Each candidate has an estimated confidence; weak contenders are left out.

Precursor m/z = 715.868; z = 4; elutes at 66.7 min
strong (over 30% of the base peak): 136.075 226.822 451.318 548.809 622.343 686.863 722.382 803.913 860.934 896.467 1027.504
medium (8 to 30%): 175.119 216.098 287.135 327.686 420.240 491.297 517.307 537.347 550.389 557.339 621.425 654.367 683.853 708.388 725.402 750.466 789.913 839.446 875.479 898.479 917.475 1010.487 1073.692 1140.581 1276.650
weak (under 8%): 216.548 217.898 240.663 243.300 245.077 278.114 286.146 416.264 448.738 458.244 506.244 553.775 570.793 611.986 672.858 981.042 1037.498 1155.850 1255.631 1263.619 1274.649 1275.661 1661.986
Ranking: {"(tmtpro)-DEK(tmtpro)DFEAYNLMGNAHTLQR": "very strong"}
Mods: a TMTpro tag on the N-terminus and a TMTpro tag on K3; Calculated monoisotopic mass: 2859.4471 Da; Matched intensity: 62%; Protein: Probable O-linked GlcNAc transferase (Bd3840, Q6MGT2); Protein positions: 202-220; Taxon: Bdellovibrio bacteriovorus; Precursor neutral mass: 2859.443 Da
Labelled peaks: {"imm(Y)": 136.075, "y1": 175.119, "internal-YN": 278.114, "y5++": 327.686, "y3": 416.264, "b1": 420.240, "y8++": 448.738, "b3++": 491.297, "y4": 517.307, "b4++": 548.809, "b5++": 622.343, "y5": 654.367, "b6++": 686.863, "b7++": 722.382, "y6": 725.402, "b8++": 803.913, "y7": 839.446, "b9++": 860.934, "y8": 896.467, "b10++": 917.475, "y9-NH3": 1010.487, "y9": 1027.504, "y10": 1140.581}

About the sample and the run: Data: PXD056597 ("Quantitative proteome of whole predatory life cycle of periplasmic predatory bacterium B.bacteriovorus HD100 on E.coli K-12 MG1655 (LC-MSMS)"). In terms of species, the sample is from Bdellovibrio bacteriovorus HD100. Sample details: strain: HD100 and K-12 MG1655; material: cell pellet; genotype: wild type; medium: Ca/HEPES buffer. The proteins were cleaved with trypsin. The measurements were made on Orbitrap Fusion Lumos.